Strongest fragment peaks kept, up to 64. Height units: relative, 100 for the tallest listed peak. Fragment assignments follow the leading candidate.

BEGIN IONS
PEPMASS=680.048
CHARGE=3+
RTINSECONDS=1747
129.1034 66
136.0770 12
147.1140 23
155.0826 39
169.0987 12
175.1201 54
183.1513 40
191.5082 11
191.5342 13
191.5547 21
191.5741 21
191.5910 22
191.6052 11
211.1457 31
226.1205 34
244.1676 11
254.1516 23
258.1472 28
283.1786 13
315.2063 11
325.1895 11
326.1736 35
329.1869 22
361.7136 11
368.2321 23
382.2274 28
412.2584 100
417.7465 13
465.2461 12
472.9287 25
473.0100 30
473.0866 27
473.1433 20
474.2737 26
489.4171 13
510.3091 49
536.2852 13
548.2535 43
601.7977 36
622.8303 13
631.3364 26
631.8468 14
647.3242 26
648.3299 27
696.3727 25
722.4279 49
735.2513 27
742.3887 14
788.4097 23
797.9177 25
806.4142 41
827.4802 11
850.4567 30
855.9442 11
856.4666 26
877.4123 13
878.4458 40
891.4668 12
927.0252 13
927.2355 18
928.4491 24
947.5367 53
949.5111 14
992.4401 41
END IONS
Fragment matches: y1-H2O = 129.1034 | y1 = 147.1140 | b5-H2O²⁺ = 226.1205 | int GVP = 254.1516 | int PGK = 283.1786 | y3 = 315.2063 | int AGVP = 325.1895 | y8²⁺ = 361.7136 | y4 = 412.2584 | int PGAPAA = 465.2461 | y11²⁺ = 474.2737 | int PGKAGV = 510.3091 | b8 = 696.3727 | y8 = 722.4279 | b10 = 850.4567 | y11 = 947.5367 | b11 = 949.5111
Candidate: ADPGKAGVPGVAAPGAPAAAPPAK
Conf.: high
Mods: none
Theoretical neutral mass: 2037.1007 Da
Matched intensity: 33%
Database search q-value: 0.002
From protein: Serine/threonine-protein kinase PLK1 (PLK1, P53350)
Protein's organism: Homo sapiens
Termini: one end was not made by the enzyme
Order not fixed by the main ion series: A1-V8, P9-G10, P14-A16, P17-A20, P22-A23

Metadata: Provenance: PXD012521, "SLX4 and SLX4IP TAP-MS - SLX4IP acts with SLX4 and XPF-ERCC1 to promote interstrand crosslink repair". The biological material was derived from Homo sapiens. The sample: strain: HEK293T; material: cells; treatment: untreated; extract: tandem affinity purification (streptavidin and S-protein beads). enzyme=trypsin. Data were collected with HCD fragmentation on Q Exactive.